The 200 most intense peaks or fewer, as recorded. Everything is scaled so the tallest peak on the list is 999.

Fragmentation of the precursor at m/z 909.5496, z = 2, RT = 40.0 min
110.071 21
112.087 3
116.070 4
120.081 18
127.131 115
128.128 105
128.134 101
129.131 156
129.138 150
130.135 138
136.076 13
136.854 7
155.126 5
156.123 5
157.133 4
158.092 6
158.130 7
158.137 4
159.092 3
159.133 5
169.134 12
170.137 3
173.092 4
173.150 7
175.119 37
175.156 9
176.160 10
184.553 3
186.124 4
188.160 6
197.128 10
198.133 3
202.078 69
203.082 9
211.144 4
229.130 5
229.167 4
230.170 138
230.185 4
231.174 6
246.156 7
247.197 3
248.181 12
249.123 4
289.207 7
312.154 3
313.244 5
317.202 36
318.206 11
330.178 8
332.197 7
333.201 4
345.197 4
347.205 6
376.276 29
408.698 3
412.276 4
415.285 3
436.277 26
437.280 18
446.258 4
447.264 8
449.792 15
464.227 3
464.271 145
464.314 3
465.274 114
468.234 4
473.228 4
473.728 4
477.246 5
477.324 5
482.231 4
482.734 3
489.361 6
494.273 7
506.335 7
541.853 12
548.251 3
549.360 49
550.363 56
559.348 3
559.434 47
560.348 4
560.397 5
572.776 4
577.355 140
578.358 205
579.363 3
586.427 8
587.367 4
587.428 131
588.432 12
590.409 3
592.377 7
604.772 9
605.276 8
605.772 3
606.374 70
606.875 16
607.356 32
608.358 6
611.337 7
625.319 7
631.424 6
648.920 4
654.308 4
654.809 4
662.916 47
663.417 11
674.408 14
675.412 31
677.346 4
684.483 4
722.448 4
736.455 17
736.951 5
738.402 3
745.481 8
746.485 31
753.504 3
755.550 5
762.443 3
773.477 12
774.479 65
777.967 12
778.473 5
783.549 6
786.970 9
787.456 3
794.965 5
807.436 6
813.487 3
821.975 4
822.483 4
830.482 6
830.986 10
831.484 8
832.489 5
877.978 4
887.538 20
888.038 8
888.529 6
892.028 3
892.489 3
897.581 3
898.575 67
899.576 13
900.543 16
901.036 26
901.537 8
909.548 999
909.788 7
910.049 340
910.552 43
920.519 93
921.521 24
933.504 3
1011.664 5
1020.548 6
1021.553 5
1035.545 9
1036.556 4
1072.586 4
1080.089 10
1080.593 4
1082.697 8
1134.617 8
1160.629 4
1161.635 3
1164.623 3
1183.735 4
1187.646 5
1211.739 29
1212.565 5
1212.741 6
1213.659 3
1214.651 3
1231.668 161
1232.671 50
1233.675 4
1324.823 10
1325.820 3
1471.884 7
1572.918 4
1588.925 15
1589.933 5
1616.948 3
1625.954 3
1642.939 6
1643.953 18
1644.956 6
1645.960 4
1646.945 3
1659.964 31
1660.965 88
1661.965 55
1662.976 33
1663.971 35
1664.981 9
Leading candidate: (tmt)-K(tmt)PVDLAEIFTAR
Chance of being right: 0.99
Theoretical neutral mass: 1817.0817 Da
Share of listed intensity explained: 64%
Bond coverage: 11 of 11
Observed mass: 1817.085 Da
Ions assigned: 175.119 [y1] | 246.156 [y2] | 347.205 [y3] | 494.273 [y4] | 607.356 [y5] | 807.436 [y7] | 920.519 [y8] | 1035.545 [y9] | 1134.617 [y10] | 1231.668 [y11] | 587.428 [b1] | 684.483 [b2] | 783.549 [b3] | 898.575 [b4] | 1011.664 [b5] | 1082.697 [b6] | 541.853 [b6(2+)] | 1211.739 [b7] | 606.374 [b7(2+)] | 1324.823 [b8] | 662.916 [b8(2+)] | 1471.884 [b9] | 736.455 [b9(2+)] | 786.970 [b10(2+)] | 158.092 [y1-NH3] | 229.130 [y2-NH3] | 330.178 [y3-NH3] | 477.246 [y4-NH3] | 1213.659 [y11-H2O] | 1214.651 [y11-NH3] | 777.967 [b10-H2O(2+)] | 1625.954 [b11-H2O] | 813.487 [b11-H2O(2+)] | 559.434 [a1] | 755.550 [a3] | 900.543 [parent-H2O(2+)] | 901.036 [parent-NH3(2+)] | 909.548 [parent(2+)] | 312.154 [int. PVD] | 625.319 [int. PVDLAE] | 112.087 [imm(R-NH3)] | 120.081 [imm(F)] | 230.170 [intact tag] | 127.131 [reporter] | 128.128 [reporter] | 128.134 [reporter] | 129.131 [reporter] | 129.138 [reporter] | 130.135 [reporter] | 231.174 [intact tag 13C] | 588.432 [b1 13C] | 606.875 [b7(2+) 13C] | 608.358 [y5 13C] | 663.417 [b8(2+) 13C] | 736.951 [b9(2+) 13C] | 778.473 [b10-H2O(2+) 13C] | 899.576 [b4 13C] | 901.537 [parent-NH3(2+) 13C] | 910.049 [parent(2+) 13C] | 910.552 [parent(2+) 13C2] | 921.521 [y8 13C] | 1036.556 [y9 13C] | 1212.741 [b7 13C] | 1232.671 [y11 13C] | 1233.675 [y11 13C2] | 1325.820 [b8 13C]

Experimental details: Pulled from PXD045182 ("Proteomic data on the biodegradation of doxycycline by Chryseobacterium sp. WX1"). The sample was prepared from Chryseobacterium sp. P567. Sample conditions: strain: WX1; material: cells; time: 24 h; medium: doxycycline degradation medium. Digested with trypsin. Data were collected with HCD fragmentation on Orbitrap Exploris 480.